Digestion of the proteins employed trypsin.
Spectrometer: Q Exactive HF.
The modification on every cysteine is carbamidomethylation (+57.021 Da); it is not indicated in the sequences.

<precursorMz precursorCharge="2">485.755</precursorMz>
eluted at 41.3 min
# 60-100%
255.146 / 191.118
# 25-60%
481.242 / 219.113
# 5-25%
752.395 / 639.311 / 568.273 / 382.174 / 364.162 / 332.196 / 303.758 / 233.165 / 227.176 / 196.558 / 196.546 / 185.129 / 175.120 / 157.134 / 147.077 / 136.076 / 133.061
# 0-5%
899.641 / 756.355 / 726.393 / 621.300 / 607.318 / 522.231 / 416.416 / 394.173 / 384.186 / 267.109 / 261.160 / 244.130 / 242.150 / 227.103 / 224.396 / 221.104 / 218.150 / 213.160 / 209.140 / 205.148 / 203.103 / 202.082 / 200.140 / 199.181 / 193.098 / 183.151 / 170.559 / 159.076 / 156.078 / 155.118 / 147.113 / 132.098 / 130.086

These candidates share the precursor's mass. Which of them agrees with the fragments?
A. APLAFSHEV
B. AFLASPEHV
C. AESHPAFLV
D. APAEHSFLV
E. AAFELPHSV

It's B: AFLASPEHV.

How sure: confident
Annotated peaks:
mz,ion
255.146,y2
384.186,y3
481.242,y4
568.273,y5
639.311,y6
752.395,y7
219.113,b2
332.196,b3
621.300,y6-H2O
191.118,a2
157.134,internal-LA-CO
159.076,internal-AS
185.129,internal-LA
227.103,internal-PE
233.165,internal-FL-CO
261.160,internal-FL
267.109,internal-EH
364.162,internal-PEH